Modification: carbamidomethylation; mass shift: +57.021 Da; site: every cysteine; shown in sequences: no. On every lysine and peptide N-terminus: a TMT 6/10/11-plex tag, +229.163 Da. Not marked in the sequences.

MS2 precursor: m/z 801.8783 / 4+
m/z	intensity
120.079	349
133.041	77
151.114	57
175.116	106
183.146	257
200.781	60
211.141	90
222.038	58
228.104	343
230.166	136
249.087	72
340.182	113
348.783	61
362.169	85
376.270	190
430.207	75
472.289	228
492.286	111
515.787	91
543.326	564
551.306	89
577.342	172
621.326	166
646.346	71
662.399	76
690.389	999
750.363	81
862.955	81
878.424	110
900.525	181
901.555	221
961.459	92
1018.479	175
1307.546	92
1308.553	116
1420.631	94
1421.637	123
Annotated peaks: y1 +R = 175.116, y4 +GLF = 492.286, y5 +E = 621.326, y6 +E = 750.363, y7 +Q = 878.424, b2 +EI = 472.289, b3 +A = 543.326, b4 +F = 690.389, b6 +PI = 900.525, y8-CH4SO = 961.459, y9-CH4SO = 1018.479, y11-CH4SO = 1307.546, y12-CH4SO = 1420.631, a4 = 662.399, int. PI-CO = 183.146, int. PI = 211.141, int. TM[Oxidation] = 249.087, int. PIE = 340.182, int. TM[Oxidation]L = 362.169, imm. F = 120.079, imm. C(cam) = 133.041, cleaved tag = 230.166, y11-CH4SO 13C = 1308.553, y12-CH4SO 13C = 1421.637
Proposed peptide: EIAFPIEACVTM[Oxidation]LLECGM[Oxidation]QEEGLFR
Assignment confidence: 0.90
Mods: oxidation on M12 and oxidation on M18 | Formula: C136[13C]4H223N32[15N]O44S4 | Precursor mass error: -11.6 ppm | Matched intensity: 74% | Bonds covered: 9 of 24 | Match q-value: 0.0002 | Organism: Mus musculus | Neutral mass: 3203.484 Da | Order taken from the database: E1-I2, P5-I6, E7-M18, G22-F24

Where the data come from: The analysed material came from Mus musculus. Sample conditions: run type: fraction series; material: striatum; mixed conditions: vehicle + L-dopa and sitagliptin + L-dopa; fraction: fraction 09. Protease: trypsin. Spectra from Orbitrap Exploris 240, fragmentation method HCD.